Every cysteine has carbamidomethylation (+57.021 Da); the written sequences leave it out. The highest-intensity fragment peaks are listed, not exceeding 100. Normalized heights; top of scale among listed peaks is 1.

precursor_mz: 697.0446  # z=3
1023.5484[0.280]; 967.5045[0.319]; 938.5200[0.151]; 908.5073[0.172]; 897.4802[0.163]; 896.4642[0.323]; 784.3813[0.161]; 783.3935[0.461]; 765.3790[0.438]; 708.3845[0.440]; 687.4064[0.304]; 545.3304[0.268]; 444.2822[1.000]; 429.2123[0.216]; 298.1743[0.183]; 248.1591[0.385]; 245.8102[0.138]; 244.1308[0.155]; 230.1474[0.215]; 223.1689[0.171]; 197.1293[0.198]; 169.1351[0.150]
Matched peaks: y2 +TK 248.1591, y4 +PV 444.2822, y5 +T 545.3304, y6 +Y 708.3845, y8 +SI 908.5073, y9 +D 1023.5484, b2 +KD 244.1308, b4 +NA 429.2123, b8 783.3935, b10 +LA 967.5045, y2-H2O 230.1474, b8-H2O 765.3790, internal-PV-CO 169.1351, internal-PV 197.1293, internal-TPV 298.1743
Assignment: KDNAPVGTLAVDSIYTPVTK [almost certain, 99%]
Modifications: none | Calculated monoisotopic mass: 2088.1103 Da | Precursor mass error: +0.8 ppm | Bonds covered: 10 of 19 | Protein match: DNA-directed RNA polymerase subunit alpha (rpoA, Q04ML1) | Species: Streptococcus pneumoniae | Neutral mass: 2088.112 Da | Order taken from the database: K1-D2, N3-A4, P5-T8, L9-A10, S13-I14, P17-V18, T19-K20

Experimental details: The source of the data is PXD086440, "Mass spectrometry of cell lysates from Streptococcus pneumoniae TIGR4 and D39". Species in the dataset: Streptococcus pneumoniae TIGR4 and Streptococcus pneumoniae D39. Recorded for this sample: strain: TIGR4; genotype: wild type; material: cell lysate; extract: size-exclusion fractions 4-5, >10 kDa, SDS-PAGE band. Protein cleavage by trypsin. Measured on Q Exactive HF.